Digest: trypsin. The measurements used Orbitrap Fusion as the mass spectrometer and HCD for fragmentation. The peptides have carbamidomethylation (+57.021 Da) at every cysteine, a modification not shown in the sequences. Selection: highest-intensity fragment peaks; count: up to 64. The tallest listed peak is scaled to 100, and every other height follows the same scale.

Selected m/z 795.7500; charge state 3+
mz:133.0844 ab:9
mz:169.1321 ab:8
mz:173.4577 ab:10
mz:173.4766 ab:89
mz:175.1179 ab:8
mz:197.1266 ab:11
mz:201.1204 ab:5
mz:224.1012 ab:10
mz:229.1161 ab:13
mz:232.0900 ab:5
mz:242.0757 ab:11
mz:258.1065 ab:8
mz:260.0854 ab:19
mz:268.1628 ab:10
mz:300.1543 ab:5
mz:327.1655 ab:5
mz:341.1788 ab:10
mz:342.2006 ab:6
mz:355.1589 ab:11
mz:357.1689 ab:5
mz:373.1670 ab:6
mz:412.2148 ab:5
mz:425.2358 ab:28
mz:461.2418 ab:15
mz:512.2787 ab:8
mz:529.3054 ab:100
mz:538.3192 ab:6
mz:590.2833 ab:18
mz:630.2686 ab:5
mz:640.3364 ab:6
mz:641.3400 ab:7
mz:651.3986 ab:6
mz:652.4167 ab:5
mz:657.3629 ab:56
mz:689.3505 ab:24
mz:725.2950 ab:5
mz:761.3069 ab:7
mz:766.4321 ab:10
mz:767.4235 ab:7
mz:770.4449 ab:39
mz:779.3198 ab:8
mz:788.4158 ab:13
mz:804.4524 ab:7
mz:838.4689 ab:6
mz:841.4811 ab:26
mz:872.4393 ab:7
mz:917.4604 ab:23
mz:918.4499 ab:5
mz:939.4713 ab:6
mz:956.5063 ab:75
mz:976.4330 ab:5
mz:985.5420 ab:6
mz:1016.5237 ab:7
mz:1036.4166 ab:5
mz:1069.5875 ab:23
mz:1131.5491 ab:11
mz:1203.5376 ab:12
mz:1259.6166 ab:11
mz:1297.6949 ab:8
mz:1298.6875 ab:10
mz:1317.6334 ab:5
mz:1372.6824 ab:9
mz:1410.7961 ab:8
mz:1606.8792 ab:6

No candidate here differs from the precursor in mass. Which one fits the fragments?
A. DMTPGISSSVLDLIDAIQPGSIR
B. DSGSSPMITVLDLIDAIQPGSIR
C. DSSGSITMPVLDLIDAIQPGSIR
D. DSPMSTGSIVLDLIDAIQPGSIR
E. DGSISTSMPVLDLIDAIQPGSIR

E, i.e. DGSISTSMPVLDLIDAIQPGSIR. A count of matched b and y ions gives 10 for A, 11 for B, 11 for C, 10 for D and 13 for E.

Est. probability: 99%
Labelled peaks: 175.12 y1 | 529.31 y5 | 657.36 y6 | 770.44 y7 | 841.48 y8 | 956.51 y9 | 1069.59 y10 | 1297.69 y12 | 1410.80 y13 | 1606.88 y15 | 260.09 b3 | 373.17 b4 | 779.32 b8 | 1203.54 b12 | 512.28 y5-NH3 | 640.34 y6-NH3 | 939.47 y9-NH3 | 242.08 b3-H2O | 355.16 b4-H2O | 630.27 b7-H2O | 761.31 b8-H2O | 232.09 a3 | 169.13 int PV-CO | 197.13 int PV | 201.12 int SI | 229.12 int LD | 300.15 int IDA | 342.20 int LDL | 425.24 int PVLD | 538.32 int PVLDL | 651.40 int PVLDLI | 1298.69 y12 iso1